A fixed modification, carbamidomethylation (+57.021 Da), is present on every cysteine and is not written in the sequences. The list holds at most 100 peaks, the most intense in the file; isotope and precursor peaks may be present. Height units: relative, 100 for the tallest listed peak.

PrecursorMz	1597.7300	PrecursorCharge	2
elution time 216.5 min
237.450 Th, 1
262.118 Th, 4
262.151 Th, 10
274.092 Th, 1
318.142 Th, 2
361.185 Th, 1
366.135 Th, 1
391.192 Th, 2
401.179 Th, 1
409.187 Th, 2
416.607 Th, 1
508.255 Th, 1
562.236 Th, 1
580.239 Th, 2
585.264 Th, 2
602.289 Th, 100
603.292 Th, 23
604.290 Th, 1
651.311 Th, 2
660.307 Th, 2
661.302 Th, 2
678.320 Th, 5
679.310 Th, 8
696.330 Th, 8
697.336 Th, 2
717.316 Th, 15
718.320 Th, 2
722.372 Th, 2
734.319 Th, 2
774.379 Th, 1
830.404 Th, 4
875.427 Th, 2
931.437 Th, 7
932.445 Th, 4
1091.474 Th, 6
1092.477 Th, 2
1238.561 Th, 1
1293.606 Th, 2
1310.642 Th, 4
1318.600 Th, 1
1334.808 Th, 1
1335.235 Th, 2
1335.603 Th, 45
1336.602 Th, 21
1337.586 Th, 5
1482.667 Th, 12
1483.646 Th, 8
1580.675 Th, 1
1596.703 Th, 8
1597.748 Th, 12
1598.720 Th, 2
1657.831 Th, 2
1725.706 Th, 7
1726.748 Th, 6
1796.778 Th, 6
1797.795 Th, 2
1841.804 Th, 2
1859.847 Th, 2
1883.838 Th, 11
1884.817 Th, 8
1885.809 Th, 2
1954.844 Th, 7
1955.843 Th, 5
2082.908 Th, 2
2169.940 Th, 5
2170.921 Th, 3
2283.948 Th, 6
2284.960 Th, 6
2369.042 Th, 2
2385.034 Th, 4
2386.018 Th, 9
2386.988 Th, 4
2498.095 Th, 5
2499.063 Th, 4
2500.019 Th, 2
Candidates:
1. STFFNVLTNSQASAENFPFCTIDPNESR isolated at M+1 85%
2. something unlisted 15%
Modified residues: only the fixed ones; Chemical formula: C139H205N37O48S; Theoretical neutral mass: 3192.4458 Da; Matched intensity: 79%; Protein: Obg-like ATPase 1 (OLA1, Q9NTK5); Organism: Homo sapiens; Neutral mass: 3193.445 Da (M+1 peak)
Peaks accounted for: 262.118 int(FN), 262.151 y2, 318.142 b3-H2O, 361.185 int(FNV), 391.192 y3, 401.179 int(NSQA), 409.187 int(FFN), 508.255 int(FFNV), 580.239 b5-NH3, 585.264 y5-NH3, 602.289 y5, 603.292 y5 isotope, 604.290 y5 2nd isotope, 678.320 b6-H2O, 679.310 b6-NH3, 696.330 b6, 697.336 b6 isotope, 717.316 y6, 718.320 y6 isotope, 734.319 int(PFCTID), 830.404 y7, 931.437 y8, 932.445 y8 isotope, 1091.474 y9, 1092.477 y9 isotope, 1238.561 y10, 1293.606 b12-NH3, 1310.642 b12, 1335.603 y11, 1336.602 y11 isotope, 1482.667 y12, 1796.778 y15, 1797.795 y15 isotope, 1841.804 b17-NH3, 1883.838 y16, 1954.844 y17, 1955.843 y17 isotope, 2082.908 y18, 2169.940 y19, 2283.948 y20, 2284.960 y20 isotope, 2385.034 y21, 2386.018 y21 isotope, 2498.095 y22

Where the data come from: Species sampled: Homo sapiens. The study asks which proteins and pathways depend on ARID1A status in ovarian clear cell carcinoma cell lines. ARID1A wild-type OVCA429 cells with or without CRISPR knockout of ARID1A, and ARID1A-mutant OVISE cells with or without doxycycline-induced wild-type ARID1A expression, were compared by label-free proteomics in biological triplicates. Sample details: strain: OVISE; material: cultured cells; genotype: ARID1A mutant with tet-inducible wild-type ARID1A; treatment: vehicle (DMSO); time: 96 h; medium: RPMI 1640 with 10% fetal calf serum. Peptides were generated by digestion with trypsin. Precursors were fragmented using HCD.